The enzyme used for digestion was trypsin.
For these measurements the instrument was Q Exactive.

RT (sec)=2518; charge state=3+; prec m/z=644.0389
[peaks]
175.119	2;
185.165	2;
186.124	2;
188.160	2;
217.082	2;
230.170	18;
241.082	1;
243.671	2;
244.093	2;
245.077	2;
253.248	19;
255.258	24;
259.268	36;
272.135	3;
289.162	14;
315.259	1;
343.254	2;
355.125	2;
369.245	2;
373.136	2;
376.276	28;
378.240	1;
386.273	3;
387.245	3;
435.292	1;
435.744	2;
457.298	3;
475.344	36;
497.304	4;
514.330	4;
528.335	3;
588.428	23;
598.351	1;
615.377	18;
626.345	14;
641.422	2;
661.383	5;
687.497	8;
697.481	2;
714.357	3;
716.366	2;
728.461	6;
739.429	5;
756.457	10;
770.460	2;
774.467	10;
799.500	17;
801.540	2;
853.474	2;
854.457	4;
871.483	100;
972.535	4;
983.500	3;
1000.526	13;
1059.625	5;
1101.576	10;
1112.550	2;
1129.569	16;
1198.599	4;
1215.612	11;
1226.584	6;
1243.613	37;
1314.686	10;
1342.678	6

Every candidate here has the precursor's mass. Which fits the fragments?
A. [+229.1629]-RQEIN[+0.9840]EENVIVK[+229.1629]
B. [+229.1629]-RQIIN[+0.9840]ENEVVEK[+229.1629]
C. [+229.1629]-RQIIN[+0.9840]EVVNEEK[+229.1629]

Choice A, [+229.1629]-RQEIN[+0.9840]EENVIVK[+229.1629]. Matches among the b and y ions: 14 for A, 3 for B and 3 for C.

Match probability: 0.99
Fragment assignments: 871.483 b5, 1243.613 b8, 475.344 y2, 376.276 y1, 588.428 y3, 615.377 a3, 230.170 cleaved tag, 1129.569 b7, 626.345 b3-NH3, 1000.526 b6, 1215.612 a8, 1314.686 a9, 756.457 b4, 1101.576 a7, 687.497 y4, 1226.584 b8-NH3, 1342.678 b9, 728.461 a4, 1059.625 y7, 739.429 b4-NH3, 514.330 b2, 854.457 b5-NH3, 497.304 b2-NH3, 972.535 a6, 386.273 b1, 983.500 b6-NH3, 1112.550 b7-NH3, 355.125 int. EEN-H2O, 244.093 int. EN, 245.077 int. N[+0.9840]E, 373.136 int. EEN, 853.474 b5-H2O, 217.082 int. N[+0.9840]E-CO, 801.540 y5